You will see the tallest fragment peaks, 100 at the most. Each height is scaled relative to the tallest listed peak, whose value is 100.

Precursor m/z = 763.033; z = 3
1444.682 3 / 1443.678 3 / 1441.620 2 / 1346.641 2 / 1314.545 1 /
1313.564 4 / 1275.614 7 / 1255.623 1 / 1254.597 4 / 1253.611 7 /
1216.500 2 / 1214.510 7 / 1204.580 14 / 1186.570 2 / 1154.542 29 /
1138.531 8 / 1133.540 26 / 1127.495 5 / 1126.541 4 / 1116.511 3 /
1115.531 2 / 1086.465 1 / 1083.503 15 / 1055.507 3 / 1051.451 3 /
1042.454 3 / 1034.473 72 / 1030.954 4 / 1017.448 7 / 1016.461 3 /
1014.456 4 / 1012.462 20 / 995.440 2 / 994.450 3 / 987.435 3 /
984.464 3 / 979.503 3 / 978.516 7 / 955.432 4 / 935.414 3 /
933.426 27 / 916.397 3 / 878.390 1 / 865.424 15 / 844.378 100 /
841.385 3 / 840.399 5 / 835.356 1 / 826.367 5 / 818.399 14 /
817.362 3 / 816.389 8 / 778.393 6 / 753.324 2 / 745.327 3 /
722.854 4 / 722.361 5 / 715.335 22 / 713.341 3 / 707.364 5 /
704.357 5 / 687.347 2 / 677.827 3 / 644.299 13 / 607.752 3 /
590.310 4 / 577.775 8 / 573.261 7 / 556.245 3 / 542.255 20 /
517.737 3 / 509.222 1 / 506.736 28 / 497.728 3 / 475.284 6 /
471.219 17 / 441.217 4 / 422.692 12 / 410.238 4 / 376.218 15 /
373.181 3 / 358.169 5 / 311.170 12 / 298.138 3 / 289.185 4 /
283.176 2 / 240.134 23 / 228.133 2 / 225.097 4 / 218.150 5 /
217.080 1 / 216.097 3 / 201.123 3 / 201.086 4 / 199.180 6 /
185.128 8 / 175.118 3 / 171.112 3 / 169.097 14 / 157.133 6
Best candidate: RTDAEAAEPAAAVTDNNDVSAAK [confident, 99%]
Modifications: none; Chemical formula: C92H151N29O39; Species: Nasonia vitripennis
Peak annotations:
169.097: internal PA
171.112: internal AV
201.086: internal AE
201.123: y2-NH3+
217.080: internal TD
218.150: y2+
240.134: internal PAA
289.185: y3+
298.138: internal AEP
311.170: internal PAAA
358.169: b7++
373.181: b3+
376.218: y4+
410.238: internal PAAAV
422.692: b8++
471.219: b9++
475.284: y5+
497.728: b10-H2O++
506.736: b10++
509.222: y10-NH3++
517.737: y10++
542.255: b11++
573.261: b5+
577.775: b12++
590.310: y6+
644.299: b6+
677.827: b14++
704.357: y7+
715.335: b7+
722.361: y15++
818.399: y8+
826.367: b8-H2O+
844.378: b8+
916.397: y9-NH3+
933.426: y9+
994.450: b10-H2O+
995.440: b10-NH3+
1012.462: b10+
1016.461: y10-H2O+
1017.448: y10-NH3+
1034.473: y10+
1055.507: a11+
1083.503: b11+
1115.531: y11-H2O+
1116.511: y11-NH3+
1126.541: a12+
1133.540: y11+
1154.542: b12+
1186.570: y12-H2O+
1204.580: y12+
1253.611: b13+
1275.614: y13+
1346.641: y14+

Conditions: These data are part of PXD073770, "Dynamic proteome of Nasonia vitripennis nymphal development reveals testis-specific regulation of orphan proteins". The sample was sourced from Nasonia vitripennis. Digestion was done with trypsin. Tandem mass spectra were obtained on Q Exactive HF.